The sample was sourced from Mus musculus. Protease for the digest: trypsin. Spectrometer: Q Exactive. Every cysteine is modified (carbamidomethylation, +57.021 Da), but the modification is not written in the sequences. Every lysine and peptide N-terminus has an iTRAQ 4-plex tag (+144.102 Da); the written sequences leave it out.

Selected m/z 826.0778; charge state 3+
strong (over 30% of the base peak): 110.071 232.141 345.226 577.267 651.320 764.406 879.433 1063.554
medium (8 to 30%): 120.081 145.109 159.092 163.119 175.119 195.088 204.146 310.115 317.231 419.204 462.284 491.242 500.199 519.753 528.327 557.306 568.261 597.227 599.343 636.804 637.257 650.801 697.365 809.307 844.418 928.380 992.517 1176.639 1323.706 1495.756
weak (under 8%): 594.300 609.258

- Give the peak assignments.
  y1 +R	175.119
y5	594.300
y6 +G	651.320
y7 +L	764.406
y8 +D	879.433
y9 +L	992.517
y10 +A	1063.554
y11 +L	1176.639
y12 +F	1323.706
y14 +GD	1495.756
b1 +S	232.141
b2 +I	345.226
b4 +PD	557.306
b7 +GTE	844.418
b8^2 +H	491.242
b9^2 +G	519.753
b10^2 +D	577.267
b11^2 +F	650.801
y3-NH3	419.204
b6-H2O	697.365
b10-H2O^2	568.261
a1	204.146
a2	317.231
int HG	195.088
int HGD	310.115
int PDGTE	500.199
int PDGTEH	637.257
imm. H	110.071
imm. F	120.081
tag ion	145.109

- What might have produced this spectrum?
  SIPDGTEHGDFLALDLGGTNFR
Confidence: very strong, 99%

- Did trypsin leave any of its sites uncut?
  Zero.

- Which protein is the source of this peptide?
  Hexokinase-1 (Hk1, P17710), residues 574 to 595.